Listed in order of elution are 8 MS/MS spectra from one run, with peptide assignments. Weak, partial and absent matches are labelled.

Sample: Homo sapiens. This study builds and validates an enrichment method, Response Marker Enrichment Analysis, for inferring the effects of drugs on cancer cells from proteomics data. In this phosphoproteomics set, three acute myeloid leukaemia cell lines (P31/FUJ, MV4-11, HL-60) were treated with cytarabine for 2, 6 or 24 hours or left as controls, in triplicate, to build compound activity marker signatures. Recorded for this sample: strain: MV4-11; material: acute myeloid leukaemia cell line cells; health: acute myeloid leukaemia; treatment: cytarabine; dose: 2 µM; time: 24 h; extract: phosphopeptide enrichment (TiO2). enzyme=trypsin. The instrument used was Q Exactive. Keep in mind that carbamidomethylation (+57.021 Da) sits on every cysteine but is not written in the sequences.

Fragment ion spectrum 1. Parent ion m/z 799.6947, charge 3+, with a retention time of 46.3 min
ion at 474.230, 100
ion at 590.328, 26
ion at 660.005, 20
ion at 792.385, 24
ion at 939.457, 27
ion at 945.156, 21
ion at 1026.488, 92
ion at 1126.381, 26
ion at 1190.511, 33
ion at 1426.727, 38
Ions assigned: 590.328 y5; 792.385 y7 +SD; 939.457 y8 +F; 1026.488 y9 +S; 1190.511 b12-H2O
Interpretation: RLS[+79.9663]PPSSSAASSYSFSDLNSTR
Posterior probability: 25%
Also possible: RLSPPSSS[+79.9663]AASSYSFSDLNSTR (5%); RLSPPS[+79.9663]SSAASSYSFSDLNSTR (5%); RLSPPSS[+79.9663]SAASSYSFSDLNSTR (5%)

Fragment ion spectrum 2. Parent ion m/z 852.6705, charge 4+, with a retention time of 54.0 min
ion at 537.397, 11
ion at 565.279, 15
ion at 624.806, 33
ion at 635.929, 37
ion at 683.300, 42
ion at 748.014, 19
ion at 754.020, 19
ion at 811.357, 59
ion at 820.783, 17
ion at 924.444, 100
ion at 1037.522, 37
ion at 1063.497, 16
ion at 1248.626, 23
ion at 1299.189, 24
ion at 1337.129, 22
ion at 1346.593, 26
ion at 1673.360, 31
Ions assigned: 683.300 y5; 811.357 y6 +Q; 924.444 y7 +L; 1037.522 y8 +L; 565.279 b5; 1063.497 b20-H2O++
Interpretation: TPTHQPPKPGS[+79.9663]PGRPACPLSNLLLQSYEER
Posterior probability: 45%
Also possible: TPTHQPPKPGSPGRPACPLS[+79.9663]NLLLQSYEER (15%)

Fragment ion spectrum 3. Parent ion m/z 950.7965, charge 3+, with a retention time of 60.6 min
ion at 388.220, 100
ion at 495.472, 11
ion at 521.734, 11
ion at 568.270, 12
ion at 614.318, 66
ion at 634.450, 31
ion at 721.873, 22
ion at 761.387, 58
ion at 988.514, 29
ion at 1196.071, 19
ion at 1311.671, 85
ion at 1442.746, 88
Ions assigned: 388.220 y4; 614.318 y6 +PE; 761.387 y7 +F; 988.514 y9 +NL; 1311.671 b15-H3PO4; 568.270 internal PENLN
Interpretation: KVVGS[+79.9663]MPTAGSAGSVPENLNLFPEPGSK
Posterior probability: 20%
Also possible: KVVGSMPTAGSAGS[+79.9663]VPENLNLFPEPGSK (15%); KVVGSMPTAGS[+79.9663]AGSVPENLNLFPEPGSK (10%); KVVGSMPT[+79.9663]AGSAGSVPENLNLFPEPGSK (10%)

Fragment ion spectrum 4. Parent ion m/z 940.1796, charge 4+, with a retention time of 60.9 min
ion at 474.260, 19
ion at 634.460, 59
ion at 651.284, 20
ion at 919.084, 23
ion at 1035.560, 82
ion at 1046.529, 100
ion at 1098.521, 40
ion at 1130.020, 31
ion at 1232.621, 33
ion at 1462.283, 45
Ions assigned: 1035.560 y9; 1130.020 y19++; 1098.521 y28+++; 1232.621 y11-H3PO4
Interpretation: EAPS[+79.9663]PLMIHSPQMSQFQSLTHQS[+79.9663]PPQQNVQPK
Posterior probability: 20%
Also possible: EAPSPLMIHS[+79.9663]PQMSQFQSLTHQS[+79.9663]PPQQNVQPK (20%); EAPS[+79.9663]PLMIHS[+79.9663]PQMSQFQSLTHQSPPQQNVQPK (5%)

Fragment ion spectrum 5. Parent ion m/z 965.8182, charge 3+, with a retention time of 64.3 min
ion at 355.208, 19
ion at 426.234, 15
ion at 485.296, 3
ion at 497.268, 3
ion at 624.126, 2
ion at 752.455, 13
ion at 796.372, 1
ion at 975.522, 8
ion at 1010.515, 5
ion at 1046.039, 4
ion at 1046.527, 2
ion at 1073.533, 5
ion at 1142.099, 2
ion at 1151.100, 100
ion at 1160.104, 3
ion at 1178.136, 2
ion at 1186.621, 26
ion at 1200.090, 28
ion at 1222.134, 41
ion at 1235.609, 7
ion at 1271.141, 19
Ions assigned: 485.296 y4; 752.455 y7 +PGL; 1073.533 y10 +PGS[+79.9663]; 1200.090 y25++; 1235.609 y26++ +A; 1271.141 y27++ +A; 426.234 b5; 497.268 b6 +A; 1010.515 y22-H3PO4++; 1046.039 y23-H3PO4++; 1151.100 y25-H3PO4++; 1186.621 y26-H3PO4++; 1222.134 y27-H3PO4++
Interpretation: [+42.0106]-AAAVAAPLAAGGEEAAATTSVPGS[+79.9663]PGLPGRR
Posterior probability: 85%
Theoretical neutral mass: 2894.4288 Da
From protein: Leucine-rich repeat and calponin homology domain-containing protein 4 (LRCH4, O75427)

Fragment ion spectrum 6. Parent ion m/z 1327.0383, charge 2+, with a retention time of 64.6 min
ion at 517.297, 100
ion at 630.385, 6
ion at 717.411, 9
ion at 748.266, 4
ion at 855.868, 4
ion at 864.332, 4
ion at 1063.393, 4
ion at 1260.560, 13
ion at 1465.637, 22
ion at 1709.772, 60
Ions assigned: 517.297 y5; 630.385 y6 +L; 717.411 y7 +S; 1260.560 y12-H3PO4
Interpretation: VEEESTGDPFGFDS[+79.9663]DDESLPVSSK
Posterior probability: 45%
Also possible: VEEES[+79.9663]TGDPFGFDSDDESLPVSSK (5%)

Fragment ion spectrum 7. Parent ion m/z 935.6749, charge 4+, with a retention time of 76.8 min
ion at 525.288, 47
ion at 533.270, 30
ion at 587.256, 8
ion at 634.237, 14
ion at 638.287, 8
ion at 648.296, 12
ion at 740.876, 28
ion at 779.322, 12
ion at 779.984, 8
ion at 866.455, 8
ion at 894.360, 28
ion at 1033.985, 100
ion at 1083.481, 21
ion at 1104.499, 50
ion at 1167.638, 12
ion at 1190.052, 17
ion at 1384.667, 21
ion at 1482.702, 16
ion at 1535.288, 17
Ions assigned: 533.270 y4; 648.296 y5 +D; 779.322 y6 +M; 894.360 y7 +D; 1104.499 y9 +PI; 587.256 y10-H3PO4++; 525.288 b10-H2O++
Interpretation: LAALKDEPQTVPDVPSFGES[+79.9663]PPLS[+79.9663]PIDMDTQER
Posterior probability: 25%
Also possible: LAALKDEPQT[+79.9663]VPDVPSFGESPPLS[+79.9663]PIDMDTQER (20%); LAALKDEPQTVPDVPS[+79.9663]FGESPPLS[+79.9663]PIDMDTQER (5%); LAALKDEPQT[+79.9663]VPDVPSFGES[+79.9663]PPLSPIDMDTQER (5%)

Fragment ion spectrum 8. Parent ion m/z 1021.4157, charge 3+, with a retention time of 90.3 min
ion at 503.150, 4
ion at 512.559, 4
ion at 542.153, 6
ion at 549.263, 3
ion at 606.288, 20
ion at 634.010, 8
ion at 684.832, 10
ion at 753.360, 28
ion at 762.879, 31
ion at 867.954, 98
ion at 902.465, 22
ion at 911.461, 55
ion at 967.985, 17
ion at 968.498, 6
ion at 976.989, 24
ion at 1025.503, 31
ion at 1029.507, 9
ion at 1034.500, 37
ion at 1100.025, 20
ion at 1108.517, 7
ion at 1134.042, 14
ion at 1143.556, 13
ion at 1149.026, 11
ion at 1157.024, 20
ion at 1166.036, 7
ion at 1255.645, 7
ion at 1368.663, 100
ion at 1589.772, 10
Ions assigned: nothing assigned
Interpretation: no peptide assigned